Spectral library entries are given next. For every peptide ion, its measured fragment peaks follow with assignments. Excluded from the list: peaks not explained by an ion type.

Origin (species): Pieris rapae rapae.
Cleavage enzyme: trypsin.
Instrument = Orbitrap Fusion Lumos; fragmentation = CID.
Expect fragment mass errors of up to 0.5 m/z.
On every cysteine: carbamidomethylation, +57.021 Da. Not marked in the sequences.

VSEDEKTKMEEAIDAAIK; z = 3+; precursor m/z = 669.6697
(636.9,9999) (y(17)+++)
(954.6,6806) (y(17)++)
(911.1,4460) (y(16)++)
(660.3,4111) (y(12)++)
(630.4,4106) (y(6)+)
(789.0,3786) (y(14)++)
(846.4,3410) (y(15)++)
(701.2,2932) (y(7)+)
(830.4,2654) (y(8)+)
(431.1,2264) (b(4)+)
(631.2,2002) (y(6)+ isotope)
(874.4,1975) (b(16)++)
(402.1,1833) (y(4)+)
(589.4,1428) (b(10)++)
(803.3,1416) (b(14)++)
(831.3,1366) (y(8)+ isotope)
(560.2,1200) (b(5)+)
(517.3,1024) (y(5)+)
(931.1,997) (b(17)++)
(702.3,917) (y(7)+ isotope)
(609.7,863) (y(11)++)
(1090.4,832) (y(10)+)
(917.3,773) (b(8)+)
Chance of being right: 99%

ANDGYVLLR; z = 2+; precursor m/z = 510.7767
(501.5,9999) (parent-H2O++)
(500.3,5688) (y(4)+)
(401.2,5618) (y(3)+)
(475.3,4594) (y(8)++)
(720.3,3707) (y(6)+)
(288.1,2601) (y(2)+)
(663.3,2428) (y(5)+)
(835.3,2101) (y(7)+)
(620.2,1570) (b(6)+)
(301.1,1496) (b(3)+)
(402.3,1415) (y(3)+ isotope)
(721.4,1209) (y(6)+ isotope)
(846.3,947) (b(8)+)
(186.1,864) (b(2)+)
(175.1,847) (y(1)+)
(716.3,794) (b(7)-NH3+)
(284.1,702) (b(3)-NH3+)
(664.4,674) (y(5)+ isotope)
(341.1,533) (b(4)-NH3+)
(836.2,385) (y(7)+ isotope)
Chance of being right: 99%

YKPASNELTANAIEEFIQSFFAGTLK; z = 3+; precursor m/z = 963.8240
(946.2,9999) (b(17)++)
(998.3,7470) (y(9)+)
(890.1,5346) (b(16)++)
(1111.5,5327) (y(10)+)
(943.2,4021) (y(17)++)
(783.3,3950) (y(7)+)
(870.3,3698) (y(8)+)
(636.3,3296) (y(6)+)
(1010.3,3108) (b(18)++)
(999.4,3017) (y(9)+ isotope)
(1299.8,2790) (y(24)++)
(630.9,2336) (b(12)++)
(1112.4,2234) (y(10)+ isotope)
(1201.2,1897) (b(21)++)
(1258.6,1859) (y(11)+)
(981.3,1695) (y(9)-NH3+)
(1236.7,1686) (b(22)++)
Chance of being right: 99%

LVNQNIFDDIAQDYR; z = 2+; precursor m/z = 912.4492
(1142.3,9999) (y(9)+)
(652.2,6972) (y(5)+)
(806.5,5776) (y(13)++)
(665.3,4189) (b(6)-NH3+)
(581.2,3923) (y(4)+)
(880.4,3776) (y(7)+)
(995.2,3676) (y(8)+)
(1255.5,2812) (y(10)+)
(881.2,2494) (y(7)+ isotope)
(1371.4,2441) (b(12)+)
(1369.4,2436) (y(11)+)
(682.2,2378) (b(6)+)
(1372.4,1865) (b(12)+ isotope)
(829.3,1857) (b(7)+)
(338.1,1830) (y(2)+)
(903.5,1817) (parent-H2O++)
(996.3,1688) (y(8)+ isotope)
(653.2,1654) (y(5)+ isotope)
(453.1,1618) (y(3)+)
(1370.4,1568) (y(11)+ isotope)
(1256.7,1422) (y(10)+ isotope)
(666.3,1373) (b(6)-NH3+ isotope)
(1649.6,1306) (b(14)+)
(1486.5,1243) (b(13)+)
(1059.3,1117) (b(9)+)
(1172.6,1092) (b(10)+)
(1650.6,1015) (b(14)+ isotope)
(582.1,1004) (y(4)+ isotope)
(1124.4,934) (y(9)-H2O+)
(830.2,858) (b(7)+ isotope)
Chance of being right: 99%

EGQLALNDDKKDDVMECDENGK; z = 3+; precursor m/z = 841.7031
(823.6,9999) (b(8)-H2O+)
(793.3,5843) (b(21)+++)
(824.7,4222) (b(8)-H2O+ isotope)
(1048.6,2409) (y(18)++)
(722.0,1337) (b(13)++)
(664.5,780) (b(12)++)
(901.5,642) (b(16)++)
(982.4,508) (y(8)+)
Chance of being right: 99%